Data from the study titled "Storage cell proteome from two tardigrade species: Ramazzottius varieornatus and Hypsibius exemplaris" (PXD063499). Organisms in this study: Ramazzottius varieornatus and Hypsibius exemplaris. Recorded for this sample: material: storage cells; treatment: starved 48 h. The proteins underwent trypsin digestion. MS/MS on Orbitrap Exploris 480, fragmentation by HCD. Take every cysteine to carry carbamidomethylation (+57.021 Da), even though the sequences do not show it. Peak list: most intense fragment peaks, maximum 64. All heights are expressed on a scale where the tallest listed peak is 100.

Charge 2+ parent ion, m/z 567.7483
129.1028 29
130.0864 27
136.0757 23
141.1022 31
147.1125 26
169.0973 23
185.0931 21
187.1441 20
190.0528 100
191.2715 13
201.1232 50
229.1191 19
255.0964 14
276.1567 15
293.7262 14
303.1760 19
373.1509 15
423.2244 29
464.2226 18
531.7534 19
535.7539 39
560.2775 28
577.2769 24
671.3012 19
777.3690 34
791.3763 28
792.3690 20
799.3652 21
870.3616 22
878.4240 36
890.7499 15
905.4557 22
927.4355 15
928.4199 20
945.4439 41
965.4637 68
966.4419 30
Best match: [Acetyl]-M[Oxidation]EQQHFEK, probability 99%
Chemical formula: C48H71N13O17S; Calculated monoisotopic mass: 1133.4812 Da; Share of listed intensity explained: 38%; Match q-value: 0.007; Protein's organism: Ramazzottius varieornatus; Measured neutral mass: 1133.482 Da; Residues whose order the peaks leave open: E2-Q4
Assignments: 129.1028 is y1-H2O; 130.0864 is y1-NH3; 147.1125 is y1; 190.0528 is b1; 255.0964 is b2-CH4SO; 276.1567 is y2; 423.2244 is y3; 464.2226 is y7-H2O++; 560.2775 is y4; 799.3652 is y6-NH3; 927.4355 is y7-H2O; 928.4199 is y7-NH3; 945.4439 is y7